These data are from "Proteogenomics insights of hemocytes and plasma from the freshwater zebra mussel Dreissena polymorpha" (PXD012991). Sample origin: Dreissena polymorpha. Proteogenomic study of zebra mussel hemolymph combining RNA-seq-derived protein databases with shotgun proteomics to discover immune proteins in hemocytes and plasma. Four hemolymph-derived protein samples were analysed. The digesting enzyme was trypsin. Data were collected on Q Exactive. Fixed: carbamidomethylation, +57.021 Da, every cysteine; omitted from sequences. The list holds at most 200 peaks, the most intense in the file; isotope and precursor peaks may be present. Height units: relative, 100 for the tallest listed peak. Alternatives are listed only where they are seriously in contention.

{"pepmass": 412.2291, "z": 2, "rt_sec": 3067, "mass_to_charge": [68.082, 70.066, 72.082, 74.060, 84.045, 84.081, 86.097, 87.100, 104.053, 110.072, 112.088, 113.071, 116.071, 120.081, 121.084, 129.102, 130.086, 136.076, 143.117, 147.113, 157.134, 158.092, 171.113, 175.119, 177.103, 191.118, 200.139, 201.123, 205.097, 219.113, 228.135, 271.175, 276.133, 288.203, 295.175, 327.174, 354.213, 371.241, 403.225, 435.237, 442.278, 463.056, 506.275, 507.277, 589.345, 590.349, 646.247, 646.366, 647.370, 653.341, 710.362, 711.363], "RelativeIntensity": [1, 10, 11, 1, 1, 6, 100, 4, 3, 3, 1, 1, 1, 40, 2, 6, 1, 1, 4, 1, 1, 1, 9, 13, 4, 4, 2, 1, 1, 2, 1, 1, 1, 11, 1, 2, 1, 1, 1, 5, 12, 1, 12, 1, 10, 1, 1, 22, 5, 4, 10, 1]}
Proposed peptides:
  LGFAM[Oxidation]LR (prob. 99%)
PTMs: oxidation on M5 | Chemical formula: C37H62N10O9S | Theoretical neutral mass: 822.4422 Da | Precursor error: +1.8 ppm | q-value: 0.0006 | Precursor neutral mass: 822.444 Da
Matched peaks:
imm(L/I): 86.097
imm(L/I) isotope: 87.100
imm(M): 104.053
imm(R-NH3): 112.088
imm(F): 120.081
imm(F) isotope: 121.084
a2: 143.117
y1-NH3: 158.092
b2: 171.113
y1: 175.119
int GF-CO: 177.103
int FA-CO: 191.118
int GF: 205.097
int FA: 219.113
y2-NH3: 271.175
int GFA: 276.133
y2: 288.203
y5-CH4SO++: 295.175
y5++: 327.174
y3-CH4SO: 371.241
precursor-H2O++: 403.225
y3: 435.237
y4-CH4SO: 442.278
y4: 506.275
y4 isotope: 507.277
y5-CH4SO: 589.345
y5-CH4SO isotope: 590.349
y6-CH4SO: 646.366
y6-CH4SO isotope: 647.370
y5: 653.341
y6: 710.362
y6 isotope: 711.363